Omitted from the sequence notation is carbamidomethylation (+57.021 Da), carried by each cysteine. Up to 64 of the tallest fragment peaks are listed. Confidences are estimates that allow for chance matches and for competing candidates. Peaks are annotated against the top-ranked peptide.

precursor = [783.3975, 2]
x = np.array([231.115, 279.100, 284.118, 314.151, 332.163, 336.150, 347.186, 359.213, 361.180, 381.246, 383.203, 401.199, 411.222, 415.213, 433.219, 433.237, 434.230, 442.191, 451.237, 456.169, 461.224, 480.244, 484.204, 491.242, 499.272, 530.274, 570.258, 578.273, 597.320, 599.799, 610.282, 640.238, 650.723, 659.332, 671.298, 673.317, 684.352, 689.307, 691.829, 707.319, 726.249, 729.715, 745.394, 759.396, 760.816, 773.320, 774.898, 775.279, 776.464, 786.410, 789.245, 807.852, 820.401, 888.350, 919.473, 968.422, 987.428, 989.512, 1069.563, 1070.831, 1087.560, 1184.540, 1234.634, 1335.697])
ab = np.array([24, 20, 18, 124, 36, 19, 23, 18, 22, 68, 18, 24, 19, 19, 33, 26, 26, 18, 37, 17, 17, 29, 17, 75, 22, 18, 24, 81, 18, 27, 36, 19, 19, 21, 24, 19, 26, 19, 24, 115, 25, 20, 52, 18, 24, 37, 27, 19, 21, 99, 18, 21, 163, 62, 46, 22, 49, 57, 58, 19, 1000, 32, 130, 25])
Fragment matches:
ion	m/z
b2	231.115
b3-H2O	314.151
b3	332.163
y3	347.186
internal PAVI	381.246
y4	434.230
y9-H2O^2	451.237
b4-H2O	461.224
y5	491.242
y6	578.273
internal PAVIES	597.320
y13-H2O^2	659.332
y7-H2O	689.307
y7	707.319
prec-NH3^2	774.898
y8	820.401
y9	919.473
y11-H2O	1069.563
y11	1087.560
y12	1234.634
y13	1335.697
Rank 1: MVTFPAVIESGSEAK, 0.99
Mods: none; Error: -0.2 ppm; Backbone bonds with an ion: 10 of 14; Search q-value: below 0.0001; Measured neutral mass: 1564.780 Da

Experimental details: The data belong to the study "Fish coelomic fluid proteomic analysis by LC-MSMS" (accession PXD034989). Digest: trypsin. Recorded on timsTOF Pro.